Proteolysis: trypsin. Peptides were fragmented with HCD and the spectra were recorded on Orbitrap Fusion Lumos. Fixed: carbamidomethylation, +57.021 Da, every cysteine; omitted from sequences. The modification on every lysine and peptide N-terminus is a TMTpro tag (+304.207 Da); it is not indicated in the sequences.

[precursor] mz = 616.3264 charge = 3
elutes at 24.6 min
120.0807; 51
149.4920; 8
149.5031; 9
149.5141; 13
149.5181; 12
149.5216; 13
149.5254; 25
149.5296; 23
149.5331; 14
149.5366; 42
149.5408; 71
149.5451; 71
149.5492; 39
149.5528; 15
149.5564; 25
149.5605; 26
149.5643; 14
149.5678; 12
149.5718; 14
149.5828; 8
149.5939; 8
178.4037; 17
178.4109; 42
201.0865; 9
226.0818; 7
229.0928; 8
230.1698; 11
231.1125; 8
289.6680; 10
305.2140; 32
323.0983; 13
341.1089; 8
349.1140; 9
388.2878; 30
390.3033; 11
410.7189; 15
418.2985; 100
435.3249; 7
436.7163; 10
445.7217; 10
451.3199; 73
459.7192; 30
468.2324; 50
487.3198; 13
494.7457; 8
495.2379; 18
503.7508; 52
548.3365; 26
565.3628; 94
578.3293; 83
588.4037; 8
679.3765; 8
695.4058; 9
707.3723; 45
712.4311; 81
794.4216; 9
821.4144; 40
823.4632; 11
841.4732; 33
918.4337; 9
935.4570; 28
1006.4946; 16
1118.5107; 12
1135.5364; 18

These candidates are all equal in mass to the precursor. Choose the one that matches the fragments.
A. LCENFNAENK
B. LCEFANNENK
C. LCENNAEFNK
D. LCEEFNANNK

Which one? C, LCENNAEFNK. Ion matches (b and y): 6 for A, 5 for B, 11 for C and 5 for D.

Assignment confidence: very high, 99%
Annotation: immonium F at 120.0807; AE internal at 201.0865; NN internal at 229.0928; intact tag at 305.2140; a1 at 390.3033; b1 at 418.2985; y1 at 451.3199; y2-NH3 at 548.3365; y2 at 565.3628; b2 at 578.3293; a3 at 679.3765; y3-NH3 at 695.4058; b3 at 707.3723; y3 at 712.4311; b4 at 821.4144; y4-H2O at 823.4632; y4 at 841.4732; b5-NH3 at 918.4337; b5 at 935.4570; b6 at 1006.4946; b7-NH3 at 1118.5107; b7 at 1135.5364